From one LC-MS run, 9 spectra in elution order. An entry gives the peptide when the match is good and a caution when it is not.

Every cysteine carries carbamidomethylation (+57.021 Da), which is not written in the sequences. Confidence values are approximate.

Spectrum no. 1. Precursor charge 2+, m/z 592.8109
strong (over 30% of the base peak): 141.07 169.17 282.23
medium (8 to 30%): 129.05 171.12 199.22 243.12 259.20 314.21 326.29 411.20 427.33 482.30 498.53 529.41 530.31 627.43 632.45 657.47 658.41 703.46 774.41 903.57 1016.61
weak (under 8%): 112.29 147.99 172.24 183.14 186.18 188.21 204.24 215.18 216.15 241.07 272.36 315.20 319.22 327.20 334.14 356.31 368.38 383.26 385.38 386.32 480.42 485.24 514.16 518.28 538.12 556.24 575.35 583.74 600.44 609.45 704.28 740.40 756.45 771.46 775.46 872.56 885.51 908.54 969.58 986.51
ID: (+26)-AAIEAAGGKIEE (high, 90%)
Precursor error: -1.0 ppm; Explained intensity: 51%; Measured neutral mass: 1183.607 Da
Peak assignments: 147.99 is y1, 518.28 is y4, 575.35 is y5, 632.45 is y6, 703.46 is y7, 774.41 is y8, 903.57 is y9, 1016.61 is y10, 169.17 is b2, 282.23 is b3, 411.20 is b4, 482.30 is b5, 908.54 is b10, 259.20 is y2-H2O, 756.45 is y8-H2O, 885.51 is y9-H2O, 141.07 is a2, 383.26 is a4, 704.28 is y7 isotope, 775.46 is y8 isotope

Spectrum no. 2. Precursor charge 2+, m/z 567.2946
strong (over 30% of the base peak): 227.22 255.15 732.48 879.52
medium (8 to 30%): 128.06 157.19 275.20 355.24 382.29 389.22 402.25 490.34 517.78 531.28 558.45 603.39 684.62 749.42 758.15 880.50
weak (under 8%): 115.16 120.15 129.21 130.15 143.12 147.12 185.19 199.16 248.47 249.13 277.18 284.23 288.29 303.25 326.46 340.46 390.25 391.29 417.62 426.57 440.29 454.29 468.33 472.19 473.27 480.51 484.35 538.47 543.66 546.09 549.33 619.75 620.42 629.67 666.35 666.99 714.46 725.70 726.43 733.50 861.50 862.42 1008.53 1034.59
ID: (+26)-VEFEITNGAK (moderate, 70%)
Measured neutral mass: 1132.575 Da
Peak assignments: 147.12 is y1, 275.20 is y3, 389.22 is y4, 490.34 is y5, 603.39 is y6, 732.48 is y7, 879.52 is y8, 440.29 is y8++, 1008.53 is y9, 255.15 is b2, 402.25 is b3, 531.28 is b4, 473.27 is y5-NH3, 714.46 is y7-H2O, 861.50 is y8-H2O, 227.22 is a2, 558.45 is precursor-H2O++, 120.15 is Imm-F, 733.50 is y7 isotope, 880.50 is y8 isotope

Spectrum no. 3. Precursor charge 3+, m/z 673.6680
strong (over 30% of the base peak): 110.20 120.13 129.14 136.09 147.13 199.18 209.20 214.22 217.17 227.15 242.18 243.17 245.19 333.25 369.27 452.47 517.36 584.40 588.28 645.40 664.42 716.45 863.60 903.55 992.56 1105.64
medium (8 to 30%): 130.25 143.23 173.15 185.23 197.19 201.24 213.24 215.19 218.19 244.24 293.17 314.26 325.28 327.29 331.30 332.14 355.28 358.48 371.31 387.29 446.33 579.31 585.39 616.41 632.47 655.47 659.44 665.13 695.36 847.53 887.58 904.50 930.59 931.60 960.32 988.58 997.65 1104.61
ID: QQEIEAADTEPFAAWLAK with an M+1 precursor (high, 90%)
Explained intensity: 22%; Measured neutral mass: 2017.982 Da (M+1 peak)
Peak assignments: 147.13 is y1, 331.30 is y3, 517.36 is y4, 588.28 is y5, 659.44 is y6, 903.55 is y8, 452.47 is y8++, 201.24 is y2-NH3, 314.26 is y3-NH3, 129.14 is y1-H2O or b2++, 120.13 is Imm-F, 904.50 is y8 isotope

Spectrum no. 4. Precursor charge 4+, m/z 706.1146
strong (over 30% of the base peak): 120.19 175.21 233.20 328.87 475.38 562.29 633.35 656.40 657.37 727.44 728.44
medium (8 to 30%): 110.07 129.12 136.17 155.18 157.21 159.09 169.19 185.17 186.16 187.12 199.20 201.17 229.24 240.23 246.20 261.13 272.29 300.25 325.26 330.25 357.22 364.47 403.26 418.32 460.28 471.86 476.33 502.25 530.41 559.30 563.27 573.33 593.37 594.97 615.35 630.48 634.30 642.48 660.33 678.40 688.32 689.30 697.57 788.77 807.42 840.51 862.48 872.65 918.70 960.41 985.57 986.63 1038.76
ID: LFSDEGPFTNNIHHILPAALASGTAAR with an M+1 precursor (very low, 30%); alternatively LFSDEGPFTNN(deam)IHHILPAALASGTAAR (very low, 25%); alternatively LFSDEGPFTN(deam)NIHHILPAALASGTAAR (very low, 25%)
Measured neutral mass: 2820.429 Da (M+1 peak)
Peak assignments, assuming the first: 175.21 is y1, 246.20 is y2, 159.09 is y3++, 418.32 is y4, 475.38 is y5, 562.29 is y6, 633.35 is y7, 985.57 is y11, 261.13 is b2, 918.70 is b16++, 615.35 is y7-H2O, 330.25 is b3-H2O, 233.20 is a2, 110.07 is Imm-H, 120.19 is Imm-F, 563.27 is y6 isotope, 634.30 is y7 isotope, 986.63 is y11 isotope

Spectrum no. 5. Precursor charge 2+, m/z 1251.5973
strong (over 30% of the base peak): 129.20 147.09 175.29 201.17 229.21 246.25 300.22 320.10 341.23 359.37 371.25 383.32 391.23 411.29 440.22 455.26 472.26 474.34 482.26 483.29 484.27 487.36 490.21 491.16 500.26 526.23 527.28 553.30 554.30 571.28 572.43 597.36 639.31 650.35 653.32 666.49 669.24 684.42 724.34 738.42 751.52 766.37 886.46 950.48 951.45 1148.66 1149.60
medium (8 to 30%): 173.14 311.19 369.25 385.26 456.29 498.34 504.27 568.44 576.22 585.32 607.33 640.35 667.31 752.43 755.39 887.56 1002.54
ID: LAN(deam)GM(ox)YAVDLGACPGGWTYQLVK with an M+1 precursor (high, 90%)
Explained intensity: 20%; Measured neutral mass: 2501.180 Da (M+1 peak)
Peak assignments: 147.09 is y1, 246.25 is y2, 359.37 is y3, 487.36 is y4, 650.35 is y5, 751.52 is y6, 1148.66 is y10, 300.22 is b3, 504.27 is b5, 667.31 is b6, 738.42 is b7, 752.43 is y6 isotope

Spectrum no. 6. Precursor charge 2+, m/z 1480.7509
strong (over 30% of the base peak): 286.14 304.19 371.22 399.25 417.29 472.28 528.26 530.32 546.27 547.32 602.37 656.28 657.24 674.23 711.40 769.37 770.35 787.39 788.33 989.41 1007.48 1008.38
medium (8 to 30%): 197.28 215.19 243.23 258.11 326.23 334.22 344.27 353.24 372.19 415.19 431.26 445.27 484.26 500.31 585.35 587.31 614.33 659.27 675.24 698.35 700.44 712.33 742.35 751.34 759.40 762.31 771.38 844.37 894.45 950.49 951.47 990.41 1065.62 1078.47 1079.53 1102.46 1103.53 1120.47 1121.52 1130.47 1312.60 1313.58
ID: SDTLEQIYGIPM(ox)GILPHPAGAAPVSFVY with an M+1 precursor (very high, 99%)
Explained intensity: 58%; Measured neutral mass: 2959.487 Da (M+1 peak)
Peak assignments: 614.33 is y5, 711.40 is y6, 1078.47 is y11, 1312.60 is y13, 304.19 is b3, 417.29 is b4, 546.27 is b5, 674.23 is b6, 787.39 is b7, 950.49 is b8, 1007.48 is b9, 1120.47 is b10, 286.14 is b3-H2O, 399.25 is b4-H2O, 528.26 is b5-H2O, 656.28 is b6-H2O, 769.37 is b7-H2O, 989.41 is b9-H2O, 759.40 is a7, 547.32 is b5 isotope, 657.24 is b6-H2O isotope, 675.24 is b6 isotope, 712.33 is y6 isotope, 788.33 is b7 isotope, 1008.38 is b9 isotope, 1079.53 is y11 isotope, 1121.52 is b10 isotope, 1313.58 is y13 isotope

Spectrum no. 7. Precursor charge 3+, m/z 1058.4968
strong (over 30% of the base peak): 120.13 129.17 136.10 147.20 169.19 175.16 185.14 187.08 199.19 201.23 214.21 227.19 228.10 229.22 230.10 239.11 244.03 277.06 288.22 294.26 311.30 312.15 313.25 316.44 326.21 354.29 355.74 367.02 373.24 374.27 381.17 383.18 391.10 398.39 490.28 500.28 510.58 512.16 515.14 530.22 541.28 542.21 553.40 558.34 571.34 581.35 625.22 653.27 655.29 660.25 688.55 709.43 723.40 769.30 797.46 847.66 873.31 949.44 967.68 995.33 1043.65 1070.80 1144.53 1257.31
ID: M(ox)IGLQEMSWFN(deam)TMRESVSRAGGDDGIIR (very low, 20%); alternatively M(ox)IGLQ(deam)EMSWFNTMRESVSRAGGDDGIIR (very low, 5%)
Measured neutral mass: 3172.469 Da
Peak assignments, assuming the first: 175.16 is y1, 288.22 is y2, 688.55 is y6, 873.31 is y9, 530.22 is y15+++, 120.13 is Imm-F

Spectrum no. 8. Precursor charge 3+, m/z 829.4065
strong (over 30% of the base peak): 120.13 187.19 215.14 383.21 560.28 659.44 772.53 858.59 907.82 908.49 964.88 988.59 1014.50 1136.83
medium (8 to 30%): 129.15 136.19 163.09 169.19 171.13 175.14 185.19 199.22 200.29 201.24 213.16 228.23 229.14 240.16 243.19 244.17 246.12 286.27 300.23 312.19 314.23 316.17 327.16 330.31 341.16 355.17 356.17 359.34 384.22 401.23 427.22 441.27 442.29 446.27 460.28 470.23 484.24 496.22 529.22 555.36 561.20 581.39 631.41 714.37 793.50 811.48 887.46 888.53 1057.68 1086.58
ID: VDTGSVLVESAGETMTDIVNAVTR and a sodium ion in place of a proton (+21.982 Da), position not fixed by the fragments (high, 90%)
Measured neutral mass: 2485.198 Da
Peak assignments: 175.14 is y1, 446.27 is y4, 560.28 is y5, 659.44 is y6, 330.31 is y6++, 772.53 is y7, 887.46 is y8, 988.59 is y9, 858.59 is y16++, 907.82 is y17++, 964.88 is y18++, 1014.50 is y19++, 1057.68 is y20++, 1136.83 is y22++, 215.14 is b2, 316.17 is b3, 460.28 is b5, 355.17 is b4-H2O, 187.19 is a2, 888.53 is y8 isotope

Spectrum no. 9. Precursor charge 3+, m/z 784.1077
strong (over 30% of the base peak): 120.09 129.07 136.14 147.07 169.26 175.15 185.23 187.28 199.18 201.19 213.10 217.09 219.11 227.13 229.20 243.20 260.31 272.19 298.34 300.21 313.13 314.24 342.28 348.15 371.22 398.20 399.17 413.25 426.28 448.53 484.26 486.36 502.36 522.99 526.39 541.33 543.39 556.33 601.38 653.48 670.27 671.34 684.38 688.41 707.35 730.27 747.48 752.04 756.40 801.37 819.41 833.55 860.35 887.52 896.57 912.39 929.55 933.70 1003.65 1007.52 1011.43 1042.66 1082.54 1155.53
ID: (+26)-AGTGIDELLDAILLQAEVLELK (high, 85%)
Precursor error: -1.3 ppm; Explained intensity: 29%; Measured neutral mass: 2349.301 Da
Peak assignments: 147.07 is y1, 260.31 is y2, 502.36 is y4, 601.38 is y5, 730.27 is y6, 801.37 is y7, 929.55 is y8, 1042.66 is y9, 1155.53 is y10, 313.13 is b4, 426.28 is b5, 541.33 is b6, 896.57 is b9, 1011.43 is b10, 1082.54 is b11, 670.27 is b7 or y12++

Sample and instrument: Sample origin: Salmonella phage SPN3US. Experimental condition: material: cells; medium: M9CA medium with glucose. The protease here was trypsin. Mass spectrometer used: Orbitrap Fusion Lumos. Expect fragment mass errors of up to 0.5 m/z.